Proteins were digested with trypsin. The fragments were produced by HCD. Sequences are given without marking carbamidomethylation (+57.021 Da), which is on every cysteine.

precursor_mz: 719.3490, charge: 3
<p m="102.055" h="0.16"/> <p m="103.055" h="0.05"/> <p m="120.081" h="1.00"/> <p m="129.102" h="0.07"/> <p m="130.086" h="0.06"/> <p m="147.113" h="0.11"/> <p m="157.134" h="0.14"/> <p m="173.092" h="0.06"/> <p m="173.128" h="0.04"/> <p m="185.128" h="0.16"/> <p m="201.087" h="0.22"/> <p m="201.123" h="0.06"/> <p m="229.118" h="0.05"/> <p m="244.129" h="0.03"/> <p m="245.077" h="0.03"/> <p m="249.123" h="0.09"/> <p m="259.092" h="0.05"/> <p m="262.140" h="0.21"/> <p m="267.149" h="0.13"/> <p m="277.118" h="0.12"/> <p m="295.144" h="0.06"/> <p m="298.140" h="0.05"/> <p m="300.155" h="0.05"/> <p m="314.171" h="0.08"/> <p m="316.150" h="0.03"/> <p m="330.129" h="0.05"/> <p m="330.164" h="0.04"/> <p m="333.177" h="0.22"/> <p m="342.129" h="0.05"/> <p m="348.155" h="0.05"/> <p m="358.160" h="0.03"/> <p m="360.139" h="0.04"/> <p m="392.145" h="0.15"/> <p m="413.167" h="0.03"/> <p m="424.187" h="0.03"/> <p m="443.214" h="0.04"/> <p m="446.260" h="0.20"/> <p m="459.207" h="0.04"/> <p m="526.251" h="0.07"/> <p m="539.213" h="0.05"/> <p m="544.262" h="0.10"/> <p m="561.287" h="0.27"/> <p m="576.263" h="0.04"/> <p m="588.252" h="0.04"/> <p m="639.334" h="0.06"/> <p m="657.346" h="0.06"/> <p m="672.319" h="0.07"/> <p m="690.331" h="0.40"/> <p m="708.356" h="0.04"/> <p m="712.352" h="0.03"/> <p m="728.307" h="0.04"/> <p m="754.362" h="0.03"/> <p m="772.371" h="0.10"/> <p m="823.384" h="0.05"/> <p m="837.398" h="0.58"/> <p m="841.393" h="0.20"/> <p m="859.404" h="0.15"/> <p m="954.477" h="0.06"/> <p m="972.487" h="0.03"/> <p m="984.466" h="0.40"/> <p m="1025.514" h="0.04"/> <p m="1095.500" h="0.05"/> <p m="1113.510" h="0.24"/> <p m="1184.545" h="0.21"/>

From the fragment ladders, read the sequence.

Precursor neutral mass is 2155.025 Da (m/z 719.3490, charge state 3+).

Starting from water plus a proton (19.018), the y series reads from the C-terminus:
y1 147.113: +128.095 = K
y2 262.140: +115.027 = D
y3 333.177: +71.037 = A
y4 446.260: +113.083 = L/I
y5 561.287: +115.027 = D
y6 690.331: +129.044 = E
y7 837.398: +147.067 = F
y8 984.466: +147.068 = F
y9 1113.510: +129.044 = E
y10 1184.545: +71.035 = A
MH+ - last y ion: 971.49 = unidentified residues

b series, reading in from the N-terminus, initial value a proton (1.007):
b2 185.128: +184.121 = a gap, perhaps A + L/I
b3 314.171: +129.043 = E
b4 443.214: +129.043 = E
b5 544.262: +101.048 = T
b6 657.346: +113.084 = L/I
b7 772.371: +115.025 = D
b8 859.404: +87.033 = S
b9 972.487: +113.083 = L/I

So far the sequence reads {184.121}EETLDSLAEFFEDLADK, with masses in place of the unread parts. L is written for L/I.

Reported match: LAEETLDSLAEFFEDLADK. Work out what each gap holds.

184.121 = LA (calculated 184.121)
Its calculated mass is 2155.021 Da, and the precursor gives 2155.025.

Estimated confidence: 0.99
Identified fragments: 147.113 [y1] | 262.140 [y2] | 333.177 [y3] | 446.260 [y4] | 561.287 [y5] | 690.331 [y6] | 837.398 [y7] | 984.466 [y8] | 1113.510 [y9] | 1184.545 [y10] | 185.128 [b2] | 314.171 [b3] | 443.214 [b4] | 544.262 [b5] | 657.346 [b6] | 772.371 [b7] | 859.404 [b8] | 972.487 [b9] | 129.102 [y1-H2O] | 130.086 [y1-NH3] | 244.129 [y2-H2O] | 316.150 [y3-NH3] | 672.319 [y6-H2O] | 1095.500 [y9-H2O] | 526.251 [b5-H2O] | 639.334 [b6-H2O] | 754.362 [b7-H2O] | 841.393 [b8-H2O] | 954.477 [b9-H2O] | 1025.514 [b10-H2O] | 157.134 [a2] | 173.092 [internal AE-CO] | 173.128 [internal SL-CO] | 201.087 [internal AE] | 201.123 [internal SL] | 229.118 [internal LD] | 245.077 [internal ED] | 249.123 [internal EF-CO] | 259.092 [internal EE] | 267.149 [internal FF-CO] | 277.118 [internal EF] | 295.144 [internal FF] | 300.155 [internal DLA] | 330.129 [internal AEE] | 330.164 [internal TLD] | 342.129 [internal EET-H2O] | 348.155 [internal AEF] | 358.160 [internal EDL] | 360.139 [internal EET] | 392.145 [internal FED] | 424.187 [internal EFF] | 459.207 [internal ETLD] | 539.213 [internal FFED] | 102.055 [immonium E] | 120.081 [immonium F]